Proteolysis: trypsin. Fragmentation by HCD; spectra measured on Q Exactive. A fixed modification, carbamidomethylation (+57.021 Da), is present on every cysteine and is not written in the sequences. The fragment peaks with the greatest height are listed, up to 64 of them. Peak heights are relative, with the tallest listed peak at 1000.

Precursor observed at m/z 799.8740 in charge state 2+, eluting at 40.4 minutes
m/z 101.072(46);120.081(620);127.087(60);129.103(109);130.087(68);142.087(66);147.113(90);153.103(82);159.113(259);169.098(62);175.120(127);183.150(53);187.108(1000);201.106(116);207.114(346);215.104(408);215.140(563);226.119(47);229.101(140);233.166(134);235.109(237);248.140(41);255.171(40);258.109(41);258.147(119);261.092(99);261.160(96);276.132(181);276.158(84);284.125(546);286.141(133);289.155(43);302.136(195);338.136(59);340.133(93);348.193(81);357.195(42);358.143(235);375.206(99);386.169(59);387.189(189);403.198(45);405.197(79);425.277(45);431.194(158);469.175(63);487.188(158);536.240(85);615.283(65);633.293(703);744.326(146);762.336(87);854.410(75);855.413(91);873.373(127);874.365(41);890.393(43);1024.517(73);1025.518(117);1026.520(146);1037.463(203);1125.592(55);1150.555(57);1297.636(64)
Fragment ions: imm(Q) (101.072), imm(F) (120.081), y1-H2O+ (129.103), y1-NH3+ (130.087), y1+ (147.113), a2+ (187.108), PM-CO internal (201.106), SF-CO internal (207.114), b2+ (215.104), PM internal (229.101), FL-CO internal (233.166), SF internal (235.109), QE internal (258.109), y2-H2O+ (258.147), ME internal (261.092), FL internal (261.160), y2+ (276.158), b3-H2O+ (284.125), b3+ (302.136), EPM-H2O internal (340.133), SFL internal (348.193), EPM internal (358.143), y3-H2O+ (387.189), y3+ (405.197), b4-H2O+ (431.194), EPME internal (487.188), y4+ (536.240), y5-H2O+ (615.283), y5+ (633.293), y6-H2O+ (744.326), y6+ (762.336), y7-NH3+ (873.373), y7+ (890.393), y8+ (1037.463), y9+ (1150.555)
Peptide: DVSFLFQEPMEEK
P(correct): 99%
Close rivals: n/a
Molecular formula: C72H107N15O24S; Calculated monoisotopic mass: 1597.7334 Da; Error: +0.0 ppm; Intensity explained: 71%; Measured neutral mass: 1597.733 Da; Specificity: one end was not made by the enzyme